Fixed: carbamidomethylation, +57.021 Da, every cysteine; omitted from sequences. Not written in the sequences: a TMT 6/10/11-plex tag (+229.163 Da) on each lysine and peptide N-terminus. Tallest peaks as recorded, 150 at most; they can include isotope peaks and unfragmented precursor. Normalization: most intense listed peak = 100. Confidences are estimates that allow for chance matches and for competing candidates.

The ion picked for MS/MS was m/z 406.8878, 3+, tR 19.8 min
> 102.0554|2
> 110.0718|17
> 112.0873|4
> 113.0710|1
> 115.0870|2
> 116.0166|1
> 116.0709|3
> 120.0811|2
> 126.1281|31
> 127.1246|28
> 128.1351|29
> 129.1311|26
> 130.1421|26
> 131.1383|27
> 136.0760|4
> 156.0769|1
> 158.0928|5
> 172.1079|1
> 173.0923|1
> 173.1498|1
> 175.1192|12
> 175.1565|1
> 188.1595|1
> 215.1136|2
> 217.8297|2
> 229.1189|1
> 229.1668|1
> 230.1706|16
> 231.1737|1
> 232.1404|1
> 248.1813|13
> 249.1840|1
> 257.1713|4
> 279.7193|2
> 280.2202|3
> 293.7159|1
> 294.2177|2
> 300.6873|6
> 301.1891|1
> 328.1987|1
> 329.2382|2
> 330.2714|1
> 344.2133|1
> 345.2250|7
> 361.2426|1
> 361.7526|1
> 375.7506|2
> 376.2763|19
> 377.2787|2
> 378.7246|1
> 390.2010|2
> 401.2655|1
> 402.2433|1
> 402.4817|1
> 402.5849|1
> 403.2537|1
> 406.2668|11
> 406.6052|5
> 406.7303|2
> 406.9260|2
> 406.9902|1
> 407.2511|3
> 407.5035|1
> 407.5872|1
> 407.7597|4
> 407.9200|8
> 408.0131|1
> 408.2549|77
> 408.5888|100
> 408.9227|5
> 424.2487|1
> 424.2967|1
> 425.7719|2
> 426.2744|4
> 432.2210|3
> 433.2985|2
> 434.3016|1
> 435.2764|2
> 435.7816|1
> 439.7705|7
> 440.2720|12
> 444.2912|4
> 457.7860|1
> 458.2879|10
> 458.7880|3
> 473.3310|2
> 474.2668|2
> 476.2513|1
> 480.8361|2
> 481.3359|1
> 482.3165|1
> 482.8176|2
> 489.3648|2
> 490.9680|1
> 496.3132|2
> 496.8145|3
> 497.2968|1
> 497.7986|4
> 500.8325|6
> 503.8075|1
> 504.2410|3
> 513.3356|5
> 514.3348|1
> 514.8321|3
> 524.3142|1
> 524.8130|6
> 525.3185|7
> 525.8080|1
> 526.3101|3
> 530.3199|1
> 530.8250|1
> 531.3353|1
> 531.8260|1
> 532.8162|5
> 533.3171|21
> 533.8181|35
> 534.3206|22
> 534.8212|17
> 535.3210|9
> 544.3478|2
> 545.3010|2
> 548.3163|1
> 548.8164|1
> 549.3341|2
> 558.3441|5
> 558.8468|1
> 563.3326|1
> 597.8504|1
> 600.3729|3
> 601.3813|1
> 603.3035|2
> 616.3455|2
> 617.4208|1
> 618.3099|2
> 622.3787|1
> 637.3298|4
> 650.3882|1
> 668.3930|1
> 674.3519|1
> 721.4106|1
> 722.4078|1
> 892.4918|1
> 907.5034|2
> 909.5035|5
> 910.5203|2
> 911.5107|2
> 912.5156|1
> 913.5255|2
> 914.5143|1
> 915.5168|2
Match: NCVAIAADR
P(correct): 0.90
Runners-up: none close
Formula: C47[13C]4H88N15[15N]O16S | Monoisotopic mass: 1217.6389 Da | Error: +2.1 ppm | Cleavages seen: 6 of 8 | Measured neutral mass: 1217.642 Da | Stretches of unproven order: A6-D8
Ions assigned: [(112.0873, "imm(R-17)"), (126.1281, "tag reporter"), (127.1246, "tag reporter"), (128.1351, "tag reporter"), (129.1311, "tag reporter"), (130.1421, "tag reporter"), (131.1383, "tag reporter"), (158.0928, "y1-17"), (175.1192, "y1"), (230.1706, "whole tag"), (231.1737, "whole tag+i"), (344.2133, "b1"), (432.2210, "y4"), (476.2513, "a2"), (504.2410, "b2"), (545.3010, "y5"), (603.3035, "b3"), (616.3455, "y6"), (674.3519, "b4"), (911.5107, "b7-18"), (912.5156, "b7-18+i")]

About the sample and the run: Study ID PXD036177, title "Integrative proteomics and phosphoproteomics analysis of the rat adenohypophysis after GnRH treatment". Taxonomy: Rattus norvegicus. The sample: material: adenohypophysis; multiplexed conditions: negative control and GnRH (gonadorelin) treated. Digested with trypsin. These are HCD spectra acquired on Q Exactive HF.